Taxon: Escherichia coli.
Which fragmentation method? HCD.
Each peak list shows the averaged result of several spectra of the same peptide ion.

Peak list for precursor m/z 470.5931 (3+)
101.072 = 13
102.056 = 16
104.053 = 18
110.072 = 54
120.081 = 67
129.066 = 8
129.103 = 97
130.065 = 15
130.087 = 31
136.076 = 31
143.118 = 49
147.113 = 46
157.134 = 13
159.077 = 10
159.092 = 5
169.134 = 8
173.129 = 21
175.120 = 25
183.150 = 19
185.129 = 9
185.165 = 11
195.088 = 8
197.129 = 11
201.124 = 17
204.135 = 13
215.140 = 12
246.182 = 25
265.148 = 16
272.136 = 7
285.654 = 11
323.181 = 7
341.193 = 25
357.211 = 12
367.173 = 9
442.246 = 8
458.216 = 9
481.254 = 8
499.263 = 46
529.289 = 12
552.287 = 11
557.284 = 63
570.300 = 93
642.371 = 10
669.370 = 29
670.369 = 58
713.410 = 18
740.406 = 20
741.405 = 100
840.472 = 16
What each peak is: 147.11 [y(1) +K], 204.14 [y(2) +G], 341.19 [y(3) +H], 442.25 [y(4) +T], 499.26 [y(5) +G], 570.30 [y(6) +A], 285.65 [y(6)(2+)], 669.37 [y(7) +V], 740.41 [y(8) +A], 272.14 [b(2) +DR], 458.22 [b(3) +W], 557.28 [b(4) +V], 670.37 [b(5) +L], 741.41 [b(6) +A], 840.47 [b(7) +V], 129.10 [y(1)-H2O], 130.09 [y(1)-NH3], 323.18 [y(3)-H2O], 481.25 [y(5)-H2O], 552.29 [y(6)-H2O], 529.29 [a(4)], 642.37 [a(5)], 713.41 [a(6)], 101.07 [AG-CO internal], 129.07 [AG internal], 157.13 [LA-CO internal], 159.08 [GT internal], 185.13 [LA internal], 195.09 [HG internal], 367.17 [AGTH internal], 110.07 [immonium H], 159.09 [immonium W]
Top hit: DRWVLAVAGTHGK
Certainty: 99%
Lower-ranked matches: none found
Modified residues: none
Molecular formula: C63H100N20O17
Calculated monoisotopic mass: 1408.7575 Da
Share of listed intensity explained: 70%
Species: Escherichia coli
Order taken from the database: D1-R2